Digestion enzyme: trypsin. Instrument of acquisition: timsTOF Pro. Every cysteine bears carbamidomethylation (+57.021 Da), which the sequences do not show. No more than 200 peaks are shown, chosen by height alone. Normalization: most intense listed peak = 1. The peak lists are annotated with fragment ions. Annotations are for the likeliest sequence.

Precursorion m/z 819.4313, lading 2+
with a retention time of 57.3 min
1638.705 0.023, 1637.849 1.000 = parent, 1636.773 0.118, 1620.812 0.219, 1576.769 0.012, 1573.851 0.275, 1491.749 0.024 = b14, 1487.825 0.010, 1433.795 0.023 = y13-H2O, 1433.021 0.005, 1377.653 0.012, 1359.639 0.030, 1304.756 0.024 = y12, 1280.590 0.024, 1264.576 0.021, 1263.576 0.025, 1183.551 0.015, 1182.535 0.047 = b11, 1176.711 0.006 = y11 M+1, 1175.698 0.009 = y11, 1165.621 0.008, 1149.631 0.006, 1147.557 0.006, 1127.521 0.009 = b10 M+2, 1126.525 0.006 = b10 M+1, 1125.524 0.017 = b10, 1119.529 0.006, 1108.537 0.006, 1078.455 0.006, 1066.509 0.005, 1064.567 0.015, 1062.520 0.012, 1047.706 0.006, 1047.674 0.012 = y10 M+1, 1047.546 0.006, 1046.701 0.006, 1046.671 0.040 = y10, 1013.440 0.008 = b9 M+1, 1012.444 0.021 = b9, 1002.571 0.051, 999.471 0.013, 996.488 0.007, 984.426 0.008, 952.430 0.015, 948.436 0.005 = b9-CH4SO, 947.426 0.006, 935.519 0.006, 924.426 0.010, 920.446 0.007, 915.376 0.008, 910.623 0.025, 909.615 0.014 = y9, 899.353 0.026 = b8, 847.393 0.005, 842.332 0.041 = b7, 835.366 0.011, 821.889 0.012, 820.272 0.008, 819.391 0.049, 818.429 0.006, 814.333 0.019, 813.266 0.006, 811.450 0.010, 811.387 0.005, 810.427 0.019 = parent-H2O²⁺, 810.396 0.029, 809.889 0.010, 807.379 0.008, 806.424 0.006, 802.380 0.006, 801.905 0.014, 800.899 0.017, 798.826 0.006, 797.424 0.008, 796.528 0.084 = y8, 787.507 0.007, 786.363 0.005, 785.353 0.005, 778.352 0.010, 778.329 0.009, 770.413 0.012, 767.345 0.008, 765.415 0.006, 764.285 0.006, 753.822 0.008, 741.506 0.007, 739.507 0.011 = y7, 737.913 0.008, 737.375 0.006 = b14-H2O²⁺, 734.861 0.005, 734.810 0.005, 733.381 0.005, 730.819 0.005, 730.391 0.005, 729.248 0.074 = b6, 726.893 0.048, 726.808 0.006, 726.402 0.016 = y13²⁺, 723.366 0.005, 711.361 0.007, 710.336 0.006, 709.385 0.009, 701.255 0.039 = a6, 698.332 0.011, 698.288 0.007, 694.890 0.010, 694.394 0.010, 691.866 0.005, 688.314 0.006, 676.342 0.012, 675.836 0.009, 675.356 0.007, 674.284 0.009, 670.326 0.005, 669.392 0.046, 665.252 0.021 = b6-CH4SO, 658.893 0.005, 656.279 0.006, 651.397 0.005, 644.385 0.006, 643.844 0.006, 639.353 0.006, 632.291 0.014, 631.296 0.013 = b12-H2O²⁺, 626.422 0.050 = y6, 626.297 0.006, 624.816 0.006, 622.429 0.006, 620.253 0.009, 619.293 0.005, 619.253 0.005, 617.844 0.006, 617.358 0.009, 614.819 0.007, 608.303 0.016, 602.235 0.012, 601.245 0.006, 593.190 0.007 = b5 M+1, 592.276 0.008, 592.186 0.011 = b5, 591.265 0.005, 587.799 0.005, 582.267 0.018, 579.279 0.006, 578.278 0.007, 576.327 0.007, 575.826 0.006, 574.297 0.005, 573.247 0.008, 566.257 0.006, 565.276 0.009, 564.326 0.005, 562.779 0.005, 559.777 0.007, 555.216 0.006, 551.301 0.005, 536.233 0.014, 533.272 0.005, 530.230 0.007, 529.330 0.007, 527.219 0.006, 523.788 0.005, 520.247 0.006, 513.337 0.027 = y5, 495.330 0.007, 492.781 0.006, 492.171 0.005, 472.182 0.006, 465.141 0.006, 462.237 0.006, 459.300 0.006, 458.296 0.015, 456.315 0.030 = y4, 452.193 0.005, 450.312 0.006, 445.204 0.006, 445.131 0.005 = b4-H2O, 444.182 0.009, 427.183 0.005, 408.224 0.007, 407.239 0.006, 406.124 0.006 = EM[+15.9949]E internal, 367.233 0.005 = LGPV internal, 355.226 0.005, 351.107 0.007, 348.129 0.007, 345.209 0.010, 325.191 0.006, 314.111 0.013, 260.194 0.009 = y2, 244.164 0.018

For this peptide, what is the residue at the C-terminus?
Lysine, written K.

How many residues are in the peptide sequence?
It has 15 residues.

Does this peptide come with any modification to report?
The answer is yes: oxidation on M3.

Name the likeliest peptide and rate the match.
GEM[+15.9949]EEHLGILGPVIK - near certain

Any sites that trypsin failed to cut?
None.

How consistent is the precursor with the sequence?
The m/z calculates to 819.4320, so the error is -0.9 ppm.